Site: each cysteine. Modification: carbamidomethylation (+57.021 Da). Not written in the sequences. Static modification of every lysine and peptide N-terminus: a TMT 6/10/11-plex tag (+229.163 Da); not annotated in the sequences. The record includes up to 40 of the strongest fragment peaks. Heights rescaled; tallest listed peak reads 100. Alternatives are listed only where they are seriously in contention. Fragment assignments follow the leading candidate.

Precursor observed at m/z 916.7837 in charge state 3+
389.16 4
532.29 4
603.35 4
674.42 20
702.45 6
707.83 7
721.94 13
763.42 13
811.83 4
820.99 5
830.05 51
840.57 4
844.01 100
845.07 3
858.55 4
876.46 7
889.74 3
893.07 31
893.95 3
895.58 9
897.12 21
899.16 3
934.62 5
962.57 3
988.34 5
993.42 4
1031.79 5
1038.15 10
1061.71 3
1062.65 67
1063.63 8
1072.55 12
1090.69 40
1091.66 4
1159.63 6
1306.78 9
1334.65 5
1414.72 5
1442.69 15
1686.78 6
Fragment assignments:
y5 532.29
y6 +A 603.35
y7 +C 763.42
y8 +I 876.46
y10 +PV 1072.55
y14 1442.69
y14^2+ 721.94
y16 +PM(ox) 1686.78
y16^2+ 844.01
y19^2+ +PYQ 1038.15
b4 674.42
b6 +PY 934.62
b7 +Q 1062.65
b9 +PM(ox) 1306.78
b10^2+ +P 702.45
b16^2+ 993.42
y8-H2O 858.55
y17-H2O^2+ 899.16
b13-H2O^2+ 830.05
b7 13C 1063.63
Leading candidate: VMTIPYQPM(ox)PAS(fo)SPVICAGGQDR
Estimated confidence: outside chance
Lower-ranked matches: VMTIPYQPM(ox)PASS(fo)PVICAGGQDR - outside chance

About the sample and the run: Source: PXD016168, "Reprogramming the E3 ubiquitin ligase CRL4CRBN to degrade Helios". The material is from Homo sapiens. Digestion protease: trypsin. Fragmentation was carried out by CID, with Orbitrap Fusion Lumos as the instrument. Fragment masses are of low resolution, good to about 0.5 m/z.